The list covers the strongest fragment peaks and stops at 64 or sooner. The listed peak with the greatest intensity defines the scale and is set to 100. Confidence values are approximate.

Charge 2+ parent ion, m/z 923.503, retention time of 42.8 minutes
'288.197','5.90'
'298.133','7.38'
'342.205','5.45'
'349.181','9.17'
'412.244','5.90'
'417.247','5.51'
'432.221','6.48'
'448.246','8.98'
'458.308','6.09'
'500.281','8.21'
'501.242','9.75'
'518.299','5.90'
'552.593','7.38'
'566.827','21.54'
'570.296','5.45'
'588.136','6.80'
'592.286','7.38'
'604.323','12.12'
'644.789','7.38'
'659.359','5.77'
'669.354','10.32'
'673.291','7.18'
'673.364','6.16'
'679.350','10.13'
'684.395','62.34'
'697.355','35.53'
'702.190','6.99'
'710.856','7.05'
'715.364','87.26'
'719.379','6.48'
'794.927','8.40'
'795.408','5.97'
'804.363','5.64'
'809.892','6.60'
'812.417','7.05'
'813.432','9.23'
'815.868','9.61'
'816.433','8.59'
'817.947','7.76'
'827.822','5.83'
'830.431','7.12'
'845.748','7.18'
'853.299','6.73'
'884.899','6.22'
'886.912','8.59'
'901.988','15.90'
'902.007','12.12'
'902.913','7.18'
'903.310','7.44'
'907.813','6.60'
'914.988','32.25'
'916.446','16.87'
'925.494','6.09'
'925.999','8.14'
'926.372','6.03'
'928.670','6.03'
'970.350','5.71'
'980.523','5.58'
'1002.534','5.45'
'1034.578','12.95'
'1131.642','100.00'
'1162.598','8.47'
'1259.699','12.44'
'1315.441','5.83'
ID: TLGK(carb)GSQPPGPVPEGLIR
Estimated confidence: 25%
Other contenders: (carb)-TLGKGSQPPGPVPEGLIR, 10%; none of these, 65%
Observed mass: 1844.991 Da
Labelled peaks under the best match: 288.197 -> y2; 349.181 -> PPGP internal; 458.308 -> y4; 500.281 -> b5; 570.296 -> b6-NH3; 684.395 -> y6; 697.355 -> b7-H2O; 715.364 -> b7; 795.408 -> b8-NH3; 812.417 -> b8; 816.433 -> y16^2+; 914.988 -> p-NH3^2+; 1034.578 -> y10; 1131.642 -> y11; 1162.598 -> b12; 1259.699 -> b13

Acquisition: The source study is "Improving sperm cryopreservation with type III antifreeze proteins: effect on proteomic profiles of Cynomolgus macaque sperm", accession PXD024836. Conditions of this sample: organism: Macaca fascicularis; material: sperm. Proteins were subjected to digestion with trypsin. Data acquired on timsTOF Pro.